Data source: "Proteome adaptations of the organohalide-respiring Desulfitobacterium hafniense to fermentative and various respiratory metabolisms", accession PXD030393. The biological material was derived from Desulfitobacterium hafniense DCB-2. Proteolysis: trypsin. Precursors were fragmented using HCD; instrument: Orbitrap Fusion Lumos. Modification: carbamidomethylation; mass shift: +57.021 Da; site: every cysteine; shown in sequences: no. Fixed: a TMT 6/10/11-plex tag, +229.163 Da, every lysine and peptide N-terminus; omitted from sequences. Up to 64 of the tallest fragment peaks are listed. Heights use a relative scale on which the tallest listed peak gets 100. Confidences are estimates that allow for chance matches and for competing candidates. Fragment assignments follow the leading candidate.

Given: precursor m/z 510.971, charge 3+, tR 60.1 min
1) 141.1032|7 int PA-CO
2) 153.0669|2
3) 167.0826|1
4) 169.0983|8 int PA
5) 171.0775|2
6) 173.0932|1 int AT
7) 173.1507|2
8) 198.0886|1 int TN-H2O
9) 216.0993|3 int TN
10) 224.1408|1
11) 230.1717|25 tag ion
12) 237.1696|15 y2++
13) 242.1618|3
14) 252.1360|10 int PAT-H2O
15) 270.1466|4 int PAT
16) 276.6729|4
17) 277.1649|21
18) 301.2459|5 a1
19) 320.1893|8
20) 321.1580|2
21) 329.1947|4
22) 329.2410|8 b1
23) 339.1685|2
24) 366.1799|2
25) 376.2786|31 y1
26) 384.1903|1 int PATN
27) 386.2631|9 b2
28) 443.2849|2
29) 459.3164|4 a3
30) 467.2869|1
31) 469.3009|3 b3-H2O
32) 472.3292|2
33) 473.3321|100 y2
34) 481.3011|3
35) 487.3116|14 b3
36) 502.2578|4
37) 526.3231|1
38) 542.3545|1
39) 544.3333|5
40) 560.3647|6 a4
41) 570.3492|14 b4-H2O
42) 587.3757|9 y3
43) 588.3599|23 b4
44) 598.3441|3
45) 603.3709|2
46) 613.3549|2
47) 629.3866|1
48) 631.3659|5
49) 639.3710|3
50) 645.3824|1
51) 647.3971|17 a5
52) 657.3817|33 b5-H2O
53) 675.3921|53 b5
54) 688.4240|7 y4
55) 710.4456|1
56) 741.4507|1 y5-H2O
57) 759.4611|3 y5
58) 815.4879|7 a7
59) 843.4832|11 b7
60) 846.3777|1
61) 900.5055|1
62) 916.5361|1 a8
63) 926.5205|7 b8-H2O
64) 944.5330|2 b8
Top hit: VGTTSPATNPK
Confidence: firm
Elemental formula: C61[13C]8H117N15[15N]2O21
Monoisotopic mass: 1529.8819 Da
Intensity explained: 82%
Backbone bonds with an ion: 10 of 10
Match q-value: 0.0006
From protein: Prepilin-type N-terminal cleavage/methylation domain-containing protein (Dhaf_3556, B8FQB3)
Neutral mass: 1529.891 Da
Termini: one end was not made by the enzyme